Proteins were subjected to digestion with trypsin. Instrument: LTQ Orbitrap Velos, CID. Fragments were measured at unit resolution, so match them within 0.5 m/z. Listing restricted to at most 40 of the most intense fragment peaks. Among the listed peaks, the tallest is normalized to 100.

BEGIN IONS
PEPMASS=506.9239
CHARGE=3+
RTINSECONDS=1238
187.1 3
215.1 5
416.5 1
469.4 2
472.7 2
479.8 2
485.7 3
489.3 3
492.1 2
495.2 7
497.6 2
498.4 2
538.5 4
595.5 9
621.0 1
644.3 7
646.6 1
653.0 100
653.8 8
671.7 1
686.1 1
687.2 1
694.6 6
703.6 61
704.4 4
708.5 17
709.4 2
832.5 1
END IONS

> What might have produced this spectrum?
ITDNSRPLM[+15.9949]VNDK
ID confidence: 0.99

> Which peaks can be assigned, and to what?
187.1	a_2
215.1	b_2
485.7	y_8-H2O++
495.2	y_8++
538.5	y_9++
595.5	y_10++
653.0	y_11++
703.6	y_12++

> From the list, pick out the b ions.
b2.

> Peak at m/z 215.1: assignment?
Ion: b_2. m/z: 215.1. Corresponds to the first 2 residues (IT), charge 1+.

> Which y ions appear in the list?
y8, y9, y10, y11 and y12.